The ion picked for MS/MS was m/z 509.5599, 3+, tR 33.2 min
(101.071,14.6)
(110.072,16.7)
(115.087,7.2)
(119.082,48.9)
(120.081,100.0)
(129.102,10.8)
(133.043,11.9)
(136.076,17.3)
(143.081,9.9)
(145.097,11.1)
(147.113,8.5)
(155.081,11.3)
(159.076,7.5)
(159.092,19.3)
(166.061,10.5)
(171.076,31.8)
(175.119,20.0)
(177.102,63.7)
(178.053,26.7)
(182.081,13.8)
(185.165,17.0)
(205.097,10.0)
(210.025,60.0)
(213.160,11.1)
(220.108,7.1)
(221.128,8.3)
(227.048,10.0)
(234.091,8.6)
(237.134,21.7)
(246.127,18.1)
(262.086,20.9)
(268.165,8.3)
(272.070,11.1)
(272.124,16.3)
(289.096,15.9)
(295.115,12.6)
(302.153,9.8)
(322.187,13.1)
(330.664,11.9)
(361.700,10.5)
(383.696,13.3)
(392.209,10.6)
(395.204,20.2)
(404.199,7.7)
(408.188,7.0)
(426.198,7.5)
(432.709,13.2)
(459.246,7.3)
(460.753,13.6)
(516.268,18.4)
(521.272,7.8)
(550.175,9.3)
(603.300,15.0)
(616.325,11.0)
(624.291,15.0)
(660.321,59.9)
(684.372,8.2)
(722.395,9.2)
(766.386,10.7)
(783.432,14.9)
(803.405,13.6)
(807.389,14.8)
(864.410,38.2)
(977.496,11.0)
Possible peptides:
#1 TC[Carbamidomethyl]QC[Carbamidomethyl]LGFGSGHFR, high, 99%
Modifications: carbamidomethylation on C2 and carbamidomethylation on C4 | Elemental formula: C64H95N21O19S2 | Explained intensity: 39% | Bonds covered: 10 of 12 | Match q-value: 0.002 | Source protein: Fibronectin (Fn1, P11276)
Fragment matches: [(101.071, "imm. Q"), (110.072, "imm. H"), (120.081, "imm. F"), (133.043, "imm. C(cam)"), (175.119, "y1"), (234.091, "a2"), (262.086, "b2"), (302.153, "y5++"), (322.187, "y2"), (330.664, "y6++"), (404.199, "y7++"), (432.709, "y8++"), (459.246, "y3"), (516.268, "y4"), (550.175, "b4"), (603.300, "y5"), (624.291, "y11-H2O++"), (660.321, "y6"), (807.389, "y7"), (864.410, "y8"), (977.496, "y9")]

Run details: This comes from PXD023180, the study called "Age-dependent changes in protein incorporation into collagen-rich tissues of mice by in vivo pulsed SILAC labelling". Source species: Mus musculus. Sample details: treatment: pulsed SILAC heavy lysine diet. Digestion of the proteins employed trypsin. Fragmentation: HCD.